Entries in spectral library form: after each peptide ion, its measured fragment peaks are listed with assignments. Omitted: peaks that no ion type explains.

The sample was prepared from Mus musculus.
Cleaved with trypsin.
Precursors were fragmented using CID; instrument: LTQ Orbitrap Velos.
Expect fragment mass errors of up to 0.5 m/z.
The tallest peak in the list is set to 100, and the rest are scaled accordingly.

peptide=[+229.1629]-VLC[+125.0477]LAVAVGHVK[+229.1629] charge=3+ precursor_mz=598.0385
306.73, 30 y3²⁺
335.24, 21 y4²⁺
376.25, 100 y1
475.30, 88 y2
476.46, 17 y2 iso1
477.30, 52 b6²⁺
512.75, 22 b7²⁺
592.18, 19 p-H2O³⁺
612.42, 41 y3
659.44, 81 b10²⁺
669.35, 90 y4
708.94, 49 b11²⁺
768.43, 24 y5
783.42, 18 b4
839.49, 21 y6
854.49, 81 b5
953.54, 28 b6
1024.53, 41 b7
1123.58, 25 b8
1180.64, 37 b9
Confidence: 99%